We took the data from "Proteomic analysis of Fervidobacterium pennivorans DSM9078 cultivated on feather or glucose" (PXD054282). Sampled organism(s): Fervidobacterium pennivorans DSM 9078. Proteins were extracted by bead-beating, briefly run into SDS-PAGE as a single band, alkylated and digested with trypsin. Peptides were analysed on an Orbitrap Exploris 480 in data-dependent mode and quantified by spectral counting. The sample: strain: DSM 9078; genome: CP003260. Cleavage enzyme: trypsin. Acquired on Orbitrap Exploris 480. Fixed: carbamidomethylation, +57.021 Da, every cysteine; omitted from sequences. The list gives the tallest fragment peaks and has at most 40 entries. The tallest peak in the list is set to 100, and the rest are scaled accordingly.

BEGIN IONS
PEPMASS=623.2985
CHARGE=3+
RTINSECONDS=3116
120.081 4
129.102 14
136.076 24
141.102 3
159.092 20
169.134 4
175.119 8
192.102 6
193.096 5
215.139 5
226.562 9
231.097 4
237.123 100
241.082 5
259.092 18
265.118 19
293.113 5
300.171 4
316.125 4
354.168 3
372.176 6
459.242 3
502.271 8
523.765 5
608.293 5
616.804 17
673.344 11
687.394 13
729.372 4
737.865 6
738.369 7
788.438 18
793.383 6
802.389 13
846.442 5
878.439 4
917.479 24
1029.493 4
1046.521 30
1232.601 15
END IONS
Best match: TYEELWEETGKNNVR (near certain)
Modified residues: none
Calculated monoisotopic mass: 1866.8748 Da
Intensity explained: 86%
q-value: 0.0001
Source protein: Methyl-accepting chemotaxis protein (Ferpe_0419, H9UAL6)
Location: 62-76
Neutral mass: 1866.874 Da
Residues the ladder does not order: T1-Y2, G10-K11, N12-V14
Identified fragments:
ion	m/z
imm. Y	136.08
imm. W	159.09
y1	175.12
internal ET	231.10
a2	237.12
internal EE-H2O	241.08
internal EE	259.09
b2	265.12
internal YE	293.11
internal LW	300.17
internal EEL-H2O	354.17
internal EEL	372.18
y8++	459.24
y4	502.27
y9++	523.77
y10-NH3++	608.29
y10++	616.80
y11++	673.34
y6	687.39
y12++	737.87
y12++ iso1	738.37
y7	788.44
y13-H2O++	793.38
y13++	802.39
y8	917.48
y9-NH3	1029.49
y9	1046.52
y10	1232.60